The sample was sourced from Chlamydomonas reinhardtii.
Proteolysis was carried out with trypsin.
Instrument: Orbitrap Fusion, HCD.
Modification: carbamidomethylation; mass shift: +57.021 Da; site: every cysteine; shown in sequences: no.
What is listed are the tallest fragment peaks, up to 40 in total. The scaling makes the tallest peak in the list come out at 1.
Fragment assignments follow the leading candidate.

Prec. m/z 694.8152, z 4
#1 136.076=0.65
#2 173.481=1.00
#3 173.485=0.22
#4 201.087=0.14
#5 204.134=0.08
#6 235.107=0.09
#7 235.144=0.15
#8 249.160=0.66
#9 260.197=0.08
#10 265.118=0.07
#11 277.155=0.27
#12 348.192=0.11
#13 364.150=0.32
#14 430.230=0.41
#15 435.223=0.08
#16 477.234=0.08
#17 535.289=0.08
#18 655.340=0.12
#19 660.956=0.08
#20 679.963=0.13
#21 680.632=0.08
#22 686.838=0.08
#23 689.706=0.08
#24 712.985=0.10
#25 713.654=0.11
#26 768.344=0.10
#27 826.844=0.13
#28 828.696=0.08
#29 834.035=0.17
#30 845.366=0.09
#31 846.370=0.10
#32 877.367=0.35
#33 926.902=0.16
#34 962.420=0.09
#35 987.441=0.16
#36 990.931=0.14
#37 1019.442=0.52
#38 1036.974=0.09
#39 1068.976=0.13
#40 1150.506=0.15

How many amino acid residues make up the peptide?
A total of 25 residues.

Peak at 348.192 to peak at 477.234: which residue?
Delta = 129.042; match: glutamate (E) (residue mass 129.043).

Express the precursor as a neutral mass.
2775.232 Da [(m/z − 1.00728) × 4].

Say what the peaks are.
136.076 Imm-Y, 201.087 internal-AE, 204.134 y2, 235.107 internal-YA, 249.160 a2, 277.155 b2, 348.192 b3, 364.150 internal-YAE, 430.230 y4, 477.234 b4, 655.340 y6, 660.956 y18³⁺, 679.963 y19³⁺, 712.985 y20³⁺, 826.844 y14²⁺, 834.035 y23³⁺, 845.366 y15-CH4SO²⁺, 877.367 y15²⁺, 926.902 y16²⁺, 962.420 y17²⁺, 987.441 y19-CH4SO²⁺, 990.931 y18²⁺, 1019.442 y19²⁺, 1036.974 y20-CH4SO²⁺, 1068.976 y20²⁺, 1150.506 y21²⁺

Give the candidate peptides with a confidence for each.
IYAEYVGGAVTCDAHHM[Oxidation]TEPQPEGK, probability 99%